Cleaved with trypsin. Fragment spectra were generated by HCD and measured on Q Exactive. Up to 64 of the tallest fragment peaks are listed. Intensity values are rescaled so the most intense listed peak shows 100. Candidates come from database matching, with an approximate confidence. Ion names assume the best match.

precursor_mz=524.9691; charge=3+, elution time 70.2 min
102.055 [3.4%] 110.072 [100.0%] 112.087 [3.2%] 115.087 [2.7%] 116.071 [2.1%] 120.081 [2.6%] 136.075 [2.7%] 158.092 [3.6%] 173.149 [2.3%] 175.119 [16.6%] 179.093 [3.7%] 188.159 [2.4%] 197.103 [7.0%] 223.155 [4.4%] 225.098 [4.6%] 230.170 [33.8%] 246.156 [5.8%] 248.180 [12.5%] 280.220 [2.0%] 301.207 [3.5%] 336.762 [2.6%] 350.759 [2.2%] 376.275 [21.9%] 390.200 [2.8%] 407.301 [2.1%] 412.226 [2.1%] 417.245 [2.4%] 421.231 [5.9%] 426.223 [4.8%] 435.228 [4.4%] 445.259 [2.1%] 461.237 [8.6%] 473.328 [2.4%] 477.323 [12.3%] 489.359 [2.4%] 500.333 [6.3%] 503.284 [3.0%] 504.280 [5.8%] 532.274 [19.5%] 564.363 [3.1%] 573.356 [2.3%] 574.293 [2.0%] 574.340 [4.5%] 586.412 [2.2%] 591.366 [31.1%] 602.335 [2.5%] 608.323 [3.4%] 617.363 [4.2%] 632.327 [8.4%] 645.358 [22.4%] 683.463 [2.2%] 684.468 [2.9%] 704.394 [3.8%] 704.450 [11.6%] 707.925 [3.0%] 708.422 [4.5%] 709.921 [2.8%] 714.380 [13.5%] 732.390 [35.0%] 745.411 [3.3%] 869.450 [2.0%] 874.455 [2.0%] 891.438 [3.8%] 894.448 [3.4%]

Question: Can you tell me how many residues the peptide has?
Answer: 10 residues.

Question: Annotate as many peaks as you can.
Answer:
- 376.275: y_1
- 477.323: y_2
- 591.366: y_3
- 704.450: y_4
- 301.207: b_1
- 461.237: b_2
- 532.274: b_3
- 645.358: b_4
- 732.390: b_5
- 869.450: b_6
- 435.228: b_6 2+
- 573.356: y_3-H2O
- 574.340: y_3-NH3
- 714.380: b_5-H2O
- 426.223: b_6-H2O 2+
- 504.280: a_3
- 617.363: a_4
- 704.394: a_5
- 197.103: int SH-CO
- 225.098: int SH
- 110.072: immonium H
- 230.170: tag ion

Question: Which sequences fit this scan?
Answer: (tmt)-AC(cam)ALSHINTK(tmt) (confidence 0.99)